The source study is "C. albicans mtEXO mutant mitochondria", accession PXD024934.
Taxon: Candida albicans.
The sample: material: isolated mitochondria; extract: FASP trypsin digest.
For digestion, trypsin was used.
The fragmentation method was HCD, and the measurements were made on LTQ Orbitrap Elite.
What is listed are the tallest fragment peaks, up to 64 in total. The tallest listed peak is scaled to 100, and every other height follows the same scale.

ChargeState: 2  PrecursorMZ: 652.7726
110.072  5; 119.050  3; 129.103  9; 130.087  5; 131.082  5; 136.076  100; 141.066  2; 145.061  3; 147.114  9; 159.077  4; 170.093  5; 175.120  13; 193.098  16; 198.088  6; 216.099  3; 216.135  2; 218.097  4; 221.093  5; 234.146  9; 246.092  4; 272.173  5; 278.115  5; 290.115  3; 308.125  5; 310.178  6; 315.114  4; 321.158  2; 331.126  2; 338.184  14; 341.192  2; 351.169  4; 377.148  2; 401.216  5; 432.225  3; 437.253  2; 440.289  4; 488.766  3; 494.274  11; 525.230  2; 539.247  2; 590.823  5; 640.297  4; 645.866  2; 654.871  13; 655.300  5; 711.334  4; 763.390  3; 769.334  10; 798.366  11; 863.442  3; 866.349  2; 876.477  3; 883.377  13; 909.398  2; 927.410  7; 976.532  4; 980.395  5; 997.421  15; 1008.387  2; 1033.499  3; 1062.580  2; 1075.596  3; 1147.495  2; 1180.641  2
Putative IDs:
1) SGYNNDC[+57.0215]GVYR 99%
PTMs: carbamidomethylation on C7
Formula: C53H77N17O20S
Error: +4.2 ppm
Explained intensity: 53%
Cleavages seen: 8 of 10
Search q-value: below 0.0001
Organism: Candida albicans
Observed mass: 1303.531 Da
What each peak is: [(136.076, "imm. Y"), (193.098, "internal-GY-CO"), (997.421, "y(8)"), (338.184, "y(2)"), (175.120, "y(1)"), (883.377, "y(7)"), (494.274, "y(4)"), (769.334, "y(6)"), (308.125, "b(3)"), (980.395, "y(8)-NH3"), (221.093, "internal-GY"), (278.115, "internal-YN"), (145.061, "b(2)"), (290.115, "b(3)-H2O"), (321.158, "y(2)-NH3"), (866.349, "y(7)-NH3"), (437.253, "y(3)")]